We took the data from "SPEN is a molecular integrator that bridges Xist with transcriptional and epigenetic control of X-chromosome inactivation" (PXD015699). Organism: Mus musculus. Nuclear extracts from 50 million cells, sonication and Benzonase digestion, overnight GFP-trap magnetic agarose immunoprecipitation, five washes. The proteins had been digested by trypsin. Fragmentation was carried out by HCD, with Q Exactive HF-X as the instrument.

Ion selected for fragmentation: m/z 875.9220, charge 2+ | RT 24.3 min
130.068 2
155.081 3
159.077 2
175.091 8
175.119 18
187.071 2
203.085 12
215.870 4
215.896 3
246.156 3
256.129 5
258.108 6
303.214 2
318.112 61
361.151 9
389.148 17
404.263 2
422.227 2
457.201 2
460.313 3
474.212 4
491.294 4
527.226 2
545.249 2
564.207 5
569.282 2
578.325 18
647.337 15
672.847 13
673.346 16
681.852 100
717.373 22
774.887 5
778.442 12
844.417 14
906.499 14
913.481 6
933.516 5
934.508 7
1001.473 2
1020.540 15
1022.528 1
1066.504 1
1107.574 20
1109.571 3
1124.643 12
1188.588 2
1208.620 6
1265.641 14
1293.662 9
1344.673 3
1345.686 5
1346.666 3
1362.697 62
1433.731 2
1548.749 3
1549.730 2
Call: MADAPGTSNGATVSSTKR
Reliability: firm, 99%
Theoretical neutral mass: 1749.8316 Da; Precursor mass error: -1.2 ppm; Backbone bonds with an ion: 14 of 17; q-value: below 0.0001; Order taken from the database: M1-A2, G10-A11, T12-V13
Explained peaks: 155.081 -> internal-PG, 159.077 -> internal-GT, 175.091 -> a2, 175.119 -> y1, 187.071 -> internal-AD, 203.085 -> b2, 256.129 -> internal-PGT, 258.108 -> internal-ADA, 303.214 -> y2, 318.112 -> b3, 361.151 -> a4, 389.148 -> b4, 404.263 -> y3, 457.201 -> internal-PGTSN, 491.294 -> y4, 578.325 -> y5, 672.847 -> y14-H2O^2, 673.346 -> y14-H2O^2 M+1, 681.852 -> y14^2, 717.373 -> y15^2, 774.887 -> y16^2, 778.442 -> y7, 906.499 -> y9, 1020.540 -> y10, 1107.574 -> y11, 1208.620 -> y12, 1265.641 -> y13, 1362.697 -> y14, 1433.731 -> y15, 1548.749 -> y16